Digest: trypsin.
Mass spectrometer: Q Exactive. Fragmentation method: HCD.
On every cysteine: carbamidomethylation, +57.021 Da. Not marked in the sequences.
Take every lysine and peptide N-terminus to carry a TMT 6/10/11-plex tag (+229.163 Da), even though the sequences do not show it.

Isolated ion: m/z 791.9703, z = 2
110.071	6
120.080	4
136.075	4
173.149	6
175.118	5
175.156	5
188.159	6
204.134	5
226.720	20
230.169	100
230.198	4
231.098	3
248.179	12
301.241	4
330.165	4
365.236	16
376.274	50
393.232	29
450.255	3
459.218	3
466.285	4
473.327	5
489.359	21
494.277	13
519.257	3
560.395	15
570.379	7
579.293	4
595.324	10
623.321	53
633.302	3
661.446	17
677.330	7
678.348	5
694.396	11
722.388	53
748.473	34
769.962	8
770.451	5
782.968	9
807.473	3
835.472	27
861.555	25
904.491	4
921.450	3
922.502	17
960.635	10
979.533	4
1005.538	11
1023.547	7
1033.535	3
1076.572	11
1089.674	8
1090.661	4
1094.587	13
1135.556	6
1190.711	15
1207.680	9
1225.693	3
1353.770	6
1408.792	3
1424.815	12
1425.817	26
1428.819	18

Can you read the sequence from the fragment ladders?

For the precursor at m/z 791.9703 in charge state 2+, the neutral mass is 1581.926 Da.

Beginning at water plus a proton (19.018), read the y ions from the C-terminus:
y1 376.274: +357.256 = K(+229.16)
y2 489.359: +113.085 = L/I
y3 560.395: +71.036 = A
y4 661.446: +101.051 = T
y5 748.473: +87.027 = S
y6 861.555: +113.082 = L/I
y7 960.635: +99.080 = V
y8 1089.674: +129.039 = E
y9 1190.711: +101.037 = T
MH+ exceeds the last y ion by 392.22, corresponding to Y with the terminal +229.16

The b series is read from the N-terminus and starts from a proton (1.007):
b1 393.232: +392.225 = Y with the terminal +229.16
b2 494.277: +101.045 = T
b3 623.321: +129.044 = E
b4 722.388: +99.067 = V
b5 835.472: +113.084 = L/I
b6 922.502: +87.030 = S
b7 1023.547: +101.045 = T
b8 1094.587: +71.040 = A
b9 1207.680: +113.093 = L/I
Between the last b ion and the whole peptide (MH+ - H2O): 357.24 = K(+229.16)

The matching peptide is YTEVISTALK; 1581.938 Da is its calculated mass. The mass differences alone cannot distinguish L from I.

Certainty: firm, 99%
Ions assigned: y1 (376.274), y2 (489.359), y3 (560.395), y4 (661.446), y5 (748.473), y6 (861.555), y7 (960.635), y8 (1089.674), y9 (1190.711), b1 (393.232), b2 (494.277), b3 (623.321), b4 (722.388), b5 (835.472), b6 (922.502), b7 (1023.547), b8 (1094.587), b9 (1207.680), b6-18 (904.491), b7-18 (1005.538), b8-18 (1076.572), a1 (365.236), a2 (466.285), a3 (595.324), a4 (694.396), a5 (807.473), precursor-18^2 (782.968), int. TE (231.098), int. TEV (330.165), Y immonium (136.075), cleaved tag (230.169), y8+i (1090.661)